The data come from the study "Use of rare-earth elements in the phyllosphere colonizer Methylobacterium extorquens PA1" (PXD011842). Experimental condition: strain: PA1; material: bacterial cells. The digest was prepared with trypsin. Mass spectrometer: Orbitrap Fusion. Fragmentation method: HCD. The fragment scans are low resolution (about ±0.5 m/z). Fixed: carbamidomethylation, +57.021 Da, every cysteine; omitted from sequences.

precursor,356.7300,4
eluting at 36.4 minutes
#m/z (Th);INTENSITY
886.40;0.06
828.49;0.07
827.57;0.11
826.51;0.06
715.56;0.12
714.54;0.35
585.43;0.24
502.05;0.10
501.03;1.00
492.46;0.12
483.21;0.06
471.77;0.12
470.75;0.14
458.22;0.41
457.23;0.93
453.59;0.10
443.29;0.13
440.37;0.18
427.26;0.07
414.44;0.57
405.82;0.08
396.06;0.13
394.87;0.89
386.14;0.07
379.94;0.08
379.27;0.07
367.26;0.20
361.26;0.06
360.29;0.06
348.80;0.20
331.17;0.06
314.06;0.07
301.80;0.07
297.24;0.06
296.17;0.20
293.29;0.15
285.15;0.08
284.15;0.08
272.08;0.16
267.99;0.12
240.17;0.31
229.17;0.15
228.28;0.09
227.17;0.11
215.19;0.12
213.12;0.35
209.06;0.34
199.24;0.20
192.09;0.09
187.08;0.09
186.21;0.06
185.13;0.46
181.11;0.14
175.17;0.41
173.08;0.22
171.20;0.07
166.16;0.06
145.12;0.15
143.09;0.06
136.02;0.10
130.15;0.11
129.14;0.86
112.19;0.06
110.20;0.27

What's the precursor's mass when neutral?
The value is 1422.891 Da, the product of (m/z − 1.00728) and 4.

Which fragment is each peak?
175.17: y1; 360.29: y3; 457.23: y4; 229.17: y4++; 585.43: y5; 293.29: y5++; 714.54: y6; 827.57: y7; 414.44: y7++; 470.75: y8++; 213.12: b2; 314.06: b3; 285.15: y2-H2O; 440.37: y4-NH3; 296.17: b3-H2O; 367.26: b4-H2O; 185.13: a2; 715.56: y6 iso1; 828.49: y7 iso1

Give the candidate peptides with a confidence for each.
VLTAVLLEKPGKR, secure